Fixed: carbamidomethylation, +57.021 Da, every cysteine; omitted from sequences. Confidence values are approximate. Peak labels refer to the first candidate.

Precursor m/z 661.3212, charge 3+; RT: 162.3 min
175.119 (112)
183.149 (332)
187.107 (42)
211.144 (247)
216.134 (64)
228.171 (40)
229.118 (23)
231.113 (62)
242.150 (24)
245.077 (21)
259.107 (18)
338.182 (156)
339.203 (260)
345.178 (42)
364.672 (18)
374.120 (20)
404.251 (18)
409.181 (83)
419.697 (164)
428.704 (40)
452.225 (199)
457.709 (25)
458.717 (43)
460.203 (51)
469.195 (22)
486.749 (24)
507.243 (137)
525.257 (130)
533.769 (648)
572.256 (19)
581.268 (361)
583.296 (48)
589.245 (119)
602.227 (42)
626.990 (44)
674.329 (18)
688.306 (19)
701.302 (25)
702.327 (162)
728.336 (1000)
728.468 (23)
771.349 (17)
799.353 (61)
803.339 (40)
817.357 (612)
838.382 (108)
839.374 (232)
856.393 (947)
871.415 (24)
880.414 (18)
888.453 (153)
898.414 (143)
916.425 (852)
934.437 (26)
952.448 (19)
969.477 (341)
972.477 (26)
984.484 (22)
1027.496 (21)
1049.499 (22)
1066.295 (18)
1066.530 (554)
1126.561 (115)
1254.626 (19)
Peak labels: y1 = 175.119, y2 = 338.182, y3 = 452.225, y4 = 581.268, y5 = 728.336, y5(2+) = 364.672, y6 = 856.393, y6(2+) = 428.704, y7 = 969.477, y8 = 1066.530, y8(2+) = 533.769, b2 = 216.134, b3 = 345.178, b4 = 460.203, b5 = 589.245, b6 = 702.327, b7 = 817.357, b7(2+) = 409.181, b8 = 916.425, b8(2+) = 458.717, b9(2+) = 507.243, b10 = 1126.561, b11 = 1254.626, y6-18 = 838.382, y6-17 = 839.374, y6-18(2+) = 419.697, y7-17 = 952.448, y8-17 = 1049.499, y8-17(2+) = 525.257, b7-18 = 799.353, b8-18 = 898.414, internal PL-28 = 183.149, internal PL = 211.144, internal LD = 229.118, internal LQ = 242.150, internal ED = 245.077, internal PLQ = 339.203, internal EDE = 374.120
Top hit: SKEDELDVPLQFENYR (prob. 0.99)
Mods: none | Theoretical neutral mass: 1980.9429 Da | Matched intensity: 91% | Cleavages seen: 14 of 15 | Observed mass: 1980.942 Da | Order not fixed by the main ion series: S1-K2

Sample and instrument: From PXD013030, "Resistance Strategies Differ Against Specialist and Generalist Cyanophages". Recorded for this sample: organism: Synechococcus; treatment: cyanophage infection. The digestion used trypsin. Setup: Q Exactive, HCD.